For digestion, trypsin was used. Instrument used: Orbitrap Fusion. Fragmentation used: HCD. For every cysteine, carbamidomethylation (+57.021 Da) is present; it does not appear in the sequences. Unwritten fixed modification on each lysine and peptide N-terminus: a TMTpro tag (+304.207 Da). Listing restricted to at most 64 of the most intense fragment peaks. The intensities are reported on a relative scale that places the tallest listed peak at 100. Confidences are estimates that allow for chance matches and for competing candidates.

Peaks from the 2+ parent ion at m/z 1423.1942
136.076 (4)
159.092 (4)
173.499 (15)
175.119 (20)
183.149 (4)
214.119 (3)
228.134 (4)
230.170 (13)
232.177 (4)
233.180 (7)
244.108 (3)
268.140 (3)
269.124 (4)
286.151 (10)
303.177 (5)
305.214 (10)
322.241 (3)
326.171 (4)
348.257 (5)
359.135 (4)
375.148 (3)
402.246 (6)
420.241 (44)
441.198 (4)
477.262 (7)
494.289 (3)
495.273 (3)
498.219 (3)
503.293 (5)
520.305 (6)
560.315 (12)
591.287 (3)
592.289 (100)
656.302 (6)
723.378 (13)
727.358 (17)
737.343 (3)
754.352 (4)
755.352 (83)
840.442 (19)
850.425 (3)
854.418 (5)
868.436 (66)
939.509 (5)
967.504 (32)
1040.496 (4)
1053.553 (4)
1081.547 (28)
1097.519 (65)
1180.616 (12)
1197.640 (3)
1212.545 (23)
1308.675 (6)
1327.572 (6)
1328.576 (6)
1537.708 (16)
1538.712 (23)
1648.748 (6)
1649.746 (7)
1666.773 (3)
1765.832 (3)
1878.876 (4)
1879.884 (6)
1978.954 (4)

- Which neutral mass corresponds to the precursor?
  In daltons, 2844.374, from (m/z − 1.00728) × 2.

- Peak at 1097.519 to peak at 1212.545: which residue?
  The gap comes to 115.026. The residue that fits is aspartate (D), residue mass 115.027.

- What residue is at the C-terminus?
  Arginine, i.e. R.

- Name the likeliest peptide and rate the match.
  1. DGDYIVNVQPIDDGWMYGTVQR (secure)

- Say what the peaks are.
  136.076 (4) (imm. Y)
159.092 (4) (imm. W)
173.499 (15) (?)
175.119 (20) (y1)
183.149 (4) (?)
214.119 (3) (VN internal)
228.134 (4) (VQ internal)
230.170 (13) (?)
232.177 (4) (?)
233.180 (7) (?)
244.108 (3) (GW internal)
268.140 (3) (?)
269.124 (4) (?)
286.151 (10) (y2-NH3)
303.177 (5) (y2)
305.214 (10) (intact tag)
322.241 (3) (?)
326.171 (4) (PID internal)
348.257 (5) (?)
359.135 (4) (DGW internal)
375.148 (3) (GWM internal)
402.246 (6) (y3)
420.241 (44) (b1)
441.198 (4) (PIDD internal)
477.262 (7) (b2)
494.289 (3) (?)
495.273 (3) (?)
498.219 (3) (PIDDG internal)
503.293 (5) (y4)
520.305 (6) (?)
560.315 (12) (y5)
591.287 (3) (?)
592.289 (100) (b3)
656.302 (6) (?)
723.378 (13) (y6)
727.358 (17) (a4)
737.343 (3) (b4-H2O)
754.352 (4) (?)
755.352 (83) (b4)
840.442 (19) (a5)
850.425 (3) (b5-H2O)
854.418 (5) (y7)
868.436 (66) (b5)
939.509 (5) (a6)
967.504 (32) (b6)
1040.496 (4) (y8)
1053.553 (4) (a7)
1081.547 (28) (b7)
1097.519 (65) (y9)
1180.616 (12) (b8)
1197.640 (3) (?)
1212.545 (23) (y10)
1308.675 (6) (b9)
1327.572 (6) (y11)
1328.576 (6) (y11 isotope)
1537.708 (16) (y13)
1538.712 (23) (y13 isotope)
1648.748 (6) (y14-NH3)
1649.746 (7) (y14-NH3 isotope)
1666.773 (3) (?)
1765.832 (3) (?)
1878.876 (4) (y16)
1879.884 (6) (y16 isotope)
1978.954 (4) (?)

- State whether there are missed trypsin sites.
  No site was missed.

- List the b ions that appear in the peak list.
  b1, b2, b3, b4, b5, b6, b7, b8 and b9.

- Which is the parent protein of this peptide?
  Nebulette (Nebl, D4A164), residues 976 to 997.